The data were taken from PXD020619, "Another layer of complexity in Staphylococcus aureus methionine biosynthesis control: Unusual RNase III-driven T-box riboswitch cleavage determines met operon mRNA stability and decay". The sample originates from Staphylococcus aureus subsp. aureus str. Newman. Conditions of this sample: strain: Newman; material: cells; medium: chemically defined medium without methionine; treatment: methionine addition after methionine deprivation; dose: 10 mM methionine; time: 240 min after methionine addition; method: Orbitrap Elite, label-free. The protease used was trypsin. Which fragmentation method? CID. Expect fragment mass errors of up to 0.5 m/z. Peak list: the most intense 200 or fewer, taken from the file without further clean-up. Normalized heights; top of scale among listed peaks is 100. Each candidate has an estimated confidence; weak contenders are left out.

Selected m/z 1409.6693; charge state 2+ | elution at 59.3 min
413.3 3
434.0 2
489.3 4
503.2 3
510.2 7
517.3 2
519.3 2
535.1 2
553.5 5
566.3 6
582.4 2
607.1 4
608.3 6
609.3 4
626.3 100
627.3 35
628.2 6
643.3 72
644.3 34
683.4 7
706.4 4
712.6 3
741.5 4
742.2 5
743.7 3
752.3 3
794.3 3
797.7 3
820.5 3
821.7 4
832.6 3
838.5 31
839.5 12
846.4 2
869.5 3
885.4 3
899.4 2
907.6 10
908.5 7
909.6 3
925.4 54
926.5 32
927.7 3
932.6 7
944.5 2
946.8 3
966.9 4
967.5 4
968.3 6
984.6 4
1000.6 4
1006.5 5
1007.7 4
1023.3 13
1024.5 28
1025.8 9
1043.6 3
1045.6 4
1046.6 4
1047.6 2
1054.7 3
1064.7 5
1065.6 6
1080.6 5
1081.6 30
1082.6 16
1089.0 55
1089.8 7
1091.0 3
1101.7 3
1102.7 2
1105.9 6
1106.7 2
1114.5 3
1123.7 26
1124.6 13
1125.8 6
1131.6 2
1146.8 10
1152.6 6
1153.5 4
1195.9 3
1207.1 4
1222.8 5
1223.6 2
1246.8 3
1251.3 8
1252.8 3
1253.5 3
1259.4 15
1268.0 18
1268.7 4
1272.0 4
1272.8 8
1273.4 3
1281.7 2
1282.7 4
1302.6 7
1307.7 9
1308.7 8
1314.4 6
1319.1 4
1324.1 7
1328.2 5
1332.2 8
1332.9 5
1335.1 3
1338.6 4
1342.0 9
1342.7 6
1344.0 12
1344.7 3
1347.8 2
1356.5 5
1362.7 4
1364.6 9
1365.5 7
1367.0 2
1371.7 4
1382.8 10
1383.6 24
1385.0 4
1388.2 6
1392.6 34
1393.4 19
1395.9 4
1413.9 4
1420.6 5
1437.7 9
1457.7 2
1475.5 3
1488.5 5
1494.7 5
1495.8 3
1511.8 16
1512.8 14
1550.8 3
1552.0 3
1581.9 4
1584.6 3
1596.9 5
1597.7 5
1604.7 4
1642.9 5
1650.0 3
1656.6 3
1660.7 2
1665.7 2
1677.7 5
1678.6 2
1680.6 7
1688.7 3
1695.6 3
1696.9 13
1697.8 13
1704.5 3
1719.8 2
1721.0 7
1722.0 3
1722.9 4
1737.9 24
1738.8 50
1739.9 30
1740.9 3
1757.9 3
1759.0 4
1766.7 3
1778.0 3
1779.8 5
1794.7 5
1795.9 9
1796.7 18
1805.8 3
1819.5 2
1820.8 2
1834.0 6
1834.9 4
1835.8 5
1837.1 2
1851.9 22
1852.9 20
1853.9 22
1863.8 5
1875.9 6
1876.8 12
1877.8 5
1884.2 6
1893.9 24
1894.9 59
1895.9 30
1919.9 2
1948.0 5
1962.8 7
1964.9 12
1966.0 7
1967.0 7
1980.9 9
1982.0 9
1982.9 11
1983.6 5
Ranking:
1. HFKDDPNINPEEC(cam)VVVSPDHGGVTR	0.99
Modified residues: carbamidomethylation on C13; Calculated monoisotopic mass: 2817.3140 Da; Mass error: +3.5 ppm; Source protein: Ribose-phosphate pyrophosphokinase (prs, P65236); Species: Staphylococcus aureus; Observed mass: 2817.324 Da; Residues whose order the peaks leave open: H1-F2, P6-N7, P10-E11, C13-V14, G21-R25
Ion assignments:
489.3: y5+
626.3: y6+
741.5: y7+
838.5: y8+
925.4: y9+
1024.5: y10+
1123.7: y11+
1382.8: y13+
1511.8: y14+
1737.9: y16+
1851.9: y17+
1964.9: y18+
1268.0: y23++
413.3: b3+
643.3: b5+
967.5: b8+
1081.6: b9+
1307.7: b11+
1893.9: b16+
1980.9: b17+
820.5: y8-H2O+
907.6: y9-H2O+
1006.5: y10-H2O+
1364.6: y13-H2O+
1719.8: y16-H2O+
1834.0: y17-H2O+
1332.2: y24-H2O++
510.2: b4-H2O+
1677.7: b14-H2O+
1875.9: b16-H2O+
1876.8: b16-NH3+
1962.8: b17-H2O+
627.3: y6+ isotope
644.3: b5+ isotope
839.5: y8+ isotope
926.5: y9+ isotope
1082.6: b9+ isotope
1124.6: y11+ isotope
1308.7: b11+ isotope
1365.5: y13-H2O+ isotope
1512.8: y14+ isotope
1852.9: y17+ isotope
1877.8: b16-NH3+ isotope
1966.0: y18+ isotope
1982.0: b17+ isotope